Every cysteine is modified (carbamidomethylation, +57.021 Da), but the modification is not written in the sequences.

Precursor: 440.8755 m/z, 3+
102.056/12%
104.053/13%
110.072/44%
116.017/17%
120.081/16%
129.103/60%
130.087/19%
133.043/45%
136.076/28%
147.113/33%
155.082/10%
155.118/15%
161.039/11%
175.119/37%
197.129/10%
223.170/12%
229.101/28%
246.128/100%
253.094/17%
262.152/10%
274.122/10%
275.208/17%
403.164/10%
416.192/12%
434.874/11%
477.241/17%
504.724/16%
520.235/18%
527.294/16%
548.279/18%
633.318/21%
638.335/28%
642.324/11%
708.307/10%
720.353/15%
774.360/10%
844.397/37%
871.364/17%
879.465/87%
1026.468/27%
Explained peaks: 110.072 imm H, 133.043 imm C(cam), 136.076 imm Y, 175.119 y1, 262.152 y2, 434.874 p-H2O^3+, 477.241 y4, 504.724 y8^2+, 548.279 y5, 708.307 y6, 871.364 y7
Ranking: {"QLAHYCASQSR": "99%"}
PTMs: only the fixed ones
Molecular formula: C54H85N19O18S
Calculated monoisotopic mass: 1319.6041 Da
Precursor error: +0.5 ppm
Bonds covered: 7 of 10
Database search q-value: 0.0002
Order taken from the database: Q1-A3, S8-Q9

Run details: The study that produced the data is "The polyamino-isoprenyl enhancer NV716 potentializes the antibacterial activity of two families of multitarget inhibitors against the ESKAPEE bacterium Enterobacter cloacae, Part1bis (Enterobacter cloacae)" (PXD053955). Source species: Enterobacter cloacae. Recorded for this sample: strain: ATCC 23355; material: cell lysate; extract: streptavidin enrichment of click-labelled proteins. The protease used was trypsin. Measured on Q Exactive Plus. Peaks come from MaxQuant's processed lists, in which most multiply charged fragments are given as 1+.